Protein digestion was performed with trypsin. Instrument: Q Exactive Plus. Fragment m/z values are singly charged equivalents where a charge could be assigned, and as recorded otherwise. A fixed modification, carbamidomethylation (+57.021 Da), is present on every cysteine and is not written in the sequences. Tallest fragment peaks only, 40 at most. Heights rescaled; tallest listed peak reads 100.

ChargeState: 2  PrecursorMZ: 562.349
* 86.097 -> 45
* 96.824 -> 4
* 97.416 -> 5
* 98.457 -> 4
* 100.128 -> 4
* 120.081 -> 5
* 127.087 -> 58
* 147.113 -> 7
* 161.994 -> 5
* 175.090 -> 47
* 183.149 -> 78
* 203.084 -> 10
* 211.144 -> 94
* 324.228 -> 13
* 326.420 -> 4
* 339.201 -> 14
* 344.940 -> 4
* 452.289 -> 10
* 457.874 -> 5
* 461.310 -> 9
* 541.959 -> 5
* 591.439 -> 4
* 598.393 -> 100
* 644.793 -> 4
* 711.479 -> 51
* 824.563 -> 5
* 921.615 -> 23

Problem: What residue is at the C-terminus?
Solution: Lysine [K].

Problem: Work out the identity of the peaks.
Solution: 147.113 = y1, 598.393 = y5, 711.479 = y6, 824.563 = y7, 921.615 = y8, 461.310 = y8^2+, 203.084 = b2, 175.090 = a2, 183.149 = PI-28 internal, 211.144 = PI internal, 324.228 = PII internal, 339.201 = IPQ internal, 452.289 = IIPQ internal, 86.097 = immonium L/I

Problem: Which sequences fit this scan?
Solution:
#1 AMPIIPQLLK [99%]